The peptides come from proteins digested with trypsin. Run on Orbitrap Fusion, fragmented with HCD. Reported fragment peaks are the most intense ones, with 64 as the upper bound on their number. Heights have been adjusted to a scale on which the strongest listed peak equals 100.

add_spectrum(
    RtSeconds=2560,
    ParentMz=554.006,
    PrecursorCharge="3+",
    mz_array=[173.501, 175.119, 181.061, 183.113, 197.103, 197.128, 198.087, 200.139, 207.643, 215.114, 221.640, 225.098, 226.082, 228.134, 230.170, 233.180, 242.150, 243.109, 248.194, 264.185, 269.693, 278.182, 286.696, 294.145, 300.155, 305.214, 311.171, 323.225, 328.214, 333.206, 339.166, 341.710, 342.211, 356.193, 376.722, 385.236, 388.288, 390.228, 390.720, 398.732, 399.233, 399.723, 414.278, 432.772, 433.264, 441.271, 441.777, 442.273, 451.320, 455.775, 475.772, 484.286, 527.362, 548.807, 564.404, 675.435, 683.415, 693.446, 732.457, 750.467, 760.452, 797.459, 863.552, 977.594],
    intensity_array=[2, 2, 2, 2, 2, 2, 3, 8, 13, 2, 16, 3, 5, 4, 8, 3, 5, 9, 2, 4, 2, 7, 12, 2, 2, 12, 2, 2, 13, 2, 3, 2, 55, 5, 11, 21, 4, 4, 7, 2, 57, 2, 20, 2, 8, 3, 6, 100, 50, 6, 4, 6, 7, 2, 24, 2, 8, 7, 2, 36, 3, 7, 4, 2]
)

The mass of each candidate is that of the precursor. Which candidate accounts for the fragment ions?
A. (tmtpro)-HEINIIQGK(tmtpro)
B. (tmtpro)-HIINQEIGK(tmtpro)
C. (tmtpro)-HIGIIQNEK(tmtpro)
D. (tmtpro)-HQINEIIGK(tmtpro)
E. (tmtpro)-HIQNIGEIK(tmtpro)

Candidate E. Matched ions (b and y): 4 for A, 6 for B, 4 for C, 9 for D and 16 for E.

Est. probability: 0.99
Ions assigned:
200.139: NI-CO internal
215.114: QN-CO internal
221.640: b(1)(2+)
228.134: NI internal
242.150: IQ internal
243.109: QN internal
278.182: b(2)(2+)
300.155: IGE internal
305.214: whole tag
333.206: b(3)-H2O(2+)
342.211: b(3)(2+)
356.193: IQN internal
390.228: b(4)-H2O(2+)
390.720: b(4)-NH3(2+)
399.233: b(4)(2+)
414.278: a(1)
442.273: b(1)
451.320: y(1)
455.775: b(5)(2+)
475.772: b(6)-NH3(2+)
484.286: b(6)(2+)
527.362: a(2)
548.807: b(7)(2+)
564.404: y(2)
675.435: y(3)-H2O
683.415: b(3)
693.446: y(3)
732.457: y(4)-H2O
750.467: y(4)
797.459: b(4)
863.552: y(5)
977.594: y(6)